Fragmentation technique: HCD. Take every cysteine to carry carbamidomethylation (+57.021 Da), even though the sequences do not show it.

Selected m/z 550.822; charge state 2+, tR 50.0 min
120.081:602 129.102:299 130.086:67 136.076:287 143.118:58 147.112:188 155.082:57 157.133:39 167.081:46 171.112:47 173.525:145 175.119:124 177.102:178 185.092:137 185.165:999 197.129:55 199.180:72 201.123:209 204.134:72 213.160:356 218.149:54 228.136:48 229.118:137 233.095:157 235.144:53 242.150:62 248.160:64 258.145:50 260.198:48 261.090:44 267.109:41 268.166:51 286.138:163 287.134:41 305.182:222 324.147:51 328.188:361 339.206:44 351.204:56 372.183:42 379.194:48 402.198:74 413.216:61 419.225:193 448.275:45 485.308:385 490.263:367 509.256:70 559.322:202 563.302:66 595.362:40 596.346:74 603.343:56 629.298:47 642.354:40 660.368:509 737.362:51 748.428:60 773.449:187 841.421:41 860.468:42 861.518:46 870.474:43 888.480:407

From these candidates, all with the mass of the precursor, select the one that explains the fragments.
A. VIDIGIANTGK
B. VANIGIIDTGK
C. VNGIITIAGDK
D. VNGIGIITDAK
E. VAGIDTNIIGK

Candidate A: VIDIGIANTGK. Tally of matched b and y ions: 11 for A, 4 for B, 1 for C, 2 for D and 4 for E.

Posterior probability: 0.99
Identified fragments: 185.165 (a2) | 660.368 (y7) | 888.480 (y9) | 490.263 (y5) | 328.188 (b3) | 213.160 (b2) | 129.102 (y1-H2O) | 305.182 (y3) | 201.123 (int. ID-CO) | 419.225 (y4) | 147.112 (y1) | 773.449 (y8) | 286.138 (int. DIG) | 229.118 (int. ID) | 402.198 (y4-NH3) | 204.134 (y2) | 130.086 (y1-NH3) | 242.150 (int. GIA) | 143.118 (int. IG-CO) | 603.343 (y6) | 171.112 (int. IG) | 870.474 (y9-H2O) | 287.134 (int. ANT) | 642.354 (y7-H2O)